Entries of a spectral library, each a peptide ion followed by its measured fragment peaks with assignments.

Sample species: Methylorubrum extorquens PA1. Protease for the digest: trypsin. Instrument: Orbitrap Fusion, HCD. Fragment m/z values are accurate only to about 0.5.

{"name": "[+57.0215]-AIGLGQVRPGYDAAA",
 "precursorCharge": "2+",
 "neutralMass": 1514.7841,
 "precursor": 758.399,
 "m_z": [129.24,169.13,187.08,214.15,215.20,242.20,299.11,300.10,348.09,355.10,384.32,433.13,452.26,547.65,553.27,597.40,642.88,655.52,664.45,696.64,741.21,749.57,811.94,820.55,821.26,851.94,852.66,860.30,877.80,899.96,919.56,1043.59,1104.53,1105.62,1114.76,1129.13,1168.34,1186.55,1274.64,1275.61],
 "I": [9,17,9,100,11,26,52,8,7,9,10,7,7,7,8,6,6,6,9,8,7,10,6,8,12,10,28,6,6,6,15,8,32,13,19,8,8,6,31,17],
 "ion": ["b1","","","a2","","b2","b3","","","","a4","","","","y11²⁺","b6","b12²⁺","","y7","b7","","p-H2O²⁺","","y8","","","b8","","","","y9","","y11","y11 isotope","","","","","y13","y13 isotope"]}
Est. probability: 85%

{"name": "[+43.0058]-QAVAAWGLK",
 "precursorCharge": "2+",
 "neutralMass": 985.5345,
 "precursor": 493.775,
 "m_z": [120.30,129.18,130.15,143.23,144.15,147.03,154.90,171.24,172.06,181.05,198.08,226.03,243.05,244.10,260.09,297.19,298.14,313.23,314.19,317.27,325.21,342.12,358.42,385.99,396.05,413.17,430.43,463.34,471.24,484.38,499.29,503.30,574.36,575.39,645.43,646.39,744.46,745.44,815.60,816.57],
 "I": [7,17,6,5,19,10,5,4,54,8,34,25,44,6,6,54,5,5,4,22,20,8,5,11,7,8,4,37,7,5,7,25,26,5,100,16,24,9,40,17],
 "ion": ["","y1-H2O","","","a1","y1","","","b1","","","b2-NH3","b2","","y2","","","","","y3","b3-NH3","b3","","","b4-NH3","b4","","","","b5","","y4","y5","y5 isotope","y6","y6 isotope","y7","y7 isotope","y8","y8 isotope"]}
Est. probability: 90%